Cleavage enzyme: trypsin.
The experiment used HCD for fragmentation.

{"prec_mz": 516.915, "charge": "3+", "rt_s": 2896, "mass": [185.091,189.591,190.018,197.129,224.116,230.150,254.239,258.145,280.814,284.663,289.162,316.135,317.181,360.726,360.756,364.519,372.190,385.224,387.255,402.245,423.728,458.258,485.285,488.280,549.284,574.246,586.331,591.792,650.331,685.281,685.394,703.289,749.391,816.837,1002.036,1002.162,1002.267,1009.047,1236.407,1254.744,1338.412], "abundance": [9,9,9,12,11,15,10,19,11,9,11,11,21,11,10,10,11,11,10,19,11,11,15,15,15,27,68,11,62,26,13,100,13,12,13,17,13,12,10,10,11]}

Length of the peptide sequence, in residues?
Residues: 13.

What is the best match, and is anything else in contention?
1) KENSDEPVTM(ox)INR, 99%

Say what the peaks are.
289.16 -> y2, 402.25 -> y3, 549.28 -> y4, 650.33 -> y5, 749.39 -> y6, 423.73 -> y7++, 258.15 -> b2, 372.19 -> b3, 574.25 -> b5, 703.29 -> b6, 385.22 -> y3-NH3, 485.29 -> y4-CH4SO, 586.33 -> y5-CH4SO, 685.39 -> y6-CH4SO, 685.28 -> b6-H2O, 230.15 -> a2, 197.13 -> int PV

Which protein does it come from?
Bacillithiol biosynthesis deacetylase BshB1 (CT1419, H2VFJ3), residues 193 to 205.